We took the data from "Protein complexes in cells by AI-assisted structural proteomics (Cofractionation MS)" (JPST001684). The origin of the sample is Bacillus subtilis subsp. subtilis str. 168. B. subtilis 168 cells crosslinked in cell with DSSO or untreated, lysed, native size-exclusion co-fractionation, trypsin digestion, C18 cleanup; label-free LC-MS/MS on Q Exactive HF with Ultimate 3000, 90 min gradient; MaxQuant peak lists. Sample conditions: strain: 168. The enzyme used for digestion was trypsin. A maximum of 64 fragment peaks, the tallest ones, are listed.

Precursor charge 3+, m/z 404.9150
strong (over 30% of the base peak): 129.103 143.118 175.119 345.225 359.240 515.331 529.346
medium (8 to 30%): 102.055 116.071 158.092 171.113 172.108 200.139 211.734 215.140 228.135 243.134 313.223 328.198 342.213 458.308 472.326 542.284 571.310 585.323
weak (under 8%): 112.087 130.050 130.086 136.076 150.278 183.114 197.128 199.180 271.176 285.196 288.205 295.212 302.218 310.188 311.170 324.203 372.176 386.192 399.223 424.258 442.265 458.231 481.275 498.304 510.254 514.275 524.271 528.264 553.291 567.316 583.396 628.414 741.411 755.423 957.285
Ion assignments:
175.119 y(1)+
359.240 y(3)+
515.331 y(5)+
628.414 y(6)+
585.323 b(5)+
158.092 y(1)-NH3+
342.213 y(3)-NH3+
498.304 y(5)-NH3+
567.316 b(5)-H2O+
399.223 internal EIVG
102.055 Imm-E
112.087 Imm-R-NH3
Top candidate: QLITEIVGLAR
Estimated probability: 55%
Could also be: QLITEIGVLAR (prob. 30%)
These differ by one swap of neighbours.
Neutral mass: 1211.723 Da